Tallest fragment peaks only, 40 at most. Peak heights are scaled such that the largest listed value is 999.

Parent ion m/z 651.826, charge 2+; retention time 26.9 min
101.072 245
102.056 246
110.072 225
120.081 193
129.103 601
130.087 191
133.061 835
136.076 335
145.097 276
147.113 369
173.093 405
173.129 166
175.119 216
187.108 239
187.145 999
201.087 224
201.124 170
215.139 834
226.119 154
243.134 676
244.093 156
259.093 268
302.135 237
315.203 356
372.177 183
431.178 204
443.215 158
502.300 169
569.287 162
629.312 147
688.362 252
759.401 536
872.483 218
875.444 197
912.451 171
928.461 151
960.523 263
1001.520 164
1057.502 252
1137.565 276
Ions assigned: y1 at 147.113 | y5 at 502.300 | y7 at 688.362 | y8 at 759.401 | y9 at 872.483 | y10 at 1001.520 | b2 at 173.093 | b3 at 302.135 | b4 at 431.178 | y1-H2O at 129.103 | y1-NH3 at 130.087 | a2 at 145.097 | internal EEI at 372.177 | internal AEEI at 443.215 | immonium E at 102.056
Putative peptide: TAEEIAADNGALK
Reliability: 0.90
Theoretical neutral mass: 1301.6463 Da
Protein match: Endothelin-converting enzyme 1-like (LOC116293648, A0A6P8HMP4)
Residues the ladder does not order: T1-A2, A7-D8, N9-L12

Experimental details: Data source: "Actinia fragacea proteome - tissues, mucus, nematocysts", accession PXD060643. Organism of origin: Actinia fragacea. The sample: extract: SDT buffer protein extract, trypsin digest. Peptides were produced with trypsin as the protease. Acquired on Q Exactive HF with HCD.